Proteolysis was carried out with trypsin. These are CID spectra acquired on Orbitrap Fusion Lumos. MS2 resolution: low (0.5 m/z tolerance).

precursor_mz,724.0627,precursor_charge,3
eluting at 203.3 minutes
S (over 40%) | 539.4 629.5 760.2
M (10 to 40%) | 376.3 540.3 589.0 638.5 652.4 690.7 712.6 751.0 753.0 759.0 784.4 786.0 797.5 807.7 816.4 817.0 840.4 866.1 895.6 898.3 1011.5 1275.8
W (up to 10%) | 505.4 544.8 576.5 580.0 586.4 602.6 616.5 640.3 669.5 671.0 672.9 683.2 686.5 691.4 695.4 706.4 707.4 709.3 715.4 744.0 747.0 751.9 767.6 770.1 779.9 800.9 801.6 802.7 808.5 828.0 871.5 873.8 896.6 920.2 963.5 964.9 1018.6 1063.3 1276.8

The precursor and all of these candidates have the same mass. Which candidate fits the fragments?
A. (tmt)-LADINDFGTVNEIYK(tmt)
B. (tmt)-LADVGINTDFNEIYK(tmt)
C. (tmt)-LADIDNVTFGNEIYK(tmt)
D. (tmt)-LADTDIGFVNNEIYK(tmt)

A, sequence (tmt)-LADINDFGTVNEIYK(tmt).

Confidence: near certain
Marked peaks: 376.3 (y1), 539.4 (y2), 540.3 (y2 iso1), 580.0 (b9-H2O(2+)), 589.0 (b9(2+)), 629.5 (b10-H2O(2+)), 638.5 (b10(2+)), 652.4 (y3), 686.5 (b11-H2O(2+)), 695.4 (b11(2+)), 751.0 (b12-H2O(2+)), 760.2 (b12(2+)), 816.4 (b13(2+)), 871.5 (b6), 895.6 (y5), 896.6 (y5 iso1), 898.3 (b14(2+)), 1018.6 (b7), 1275.8 (b10), 1276.8 (b10 iso1)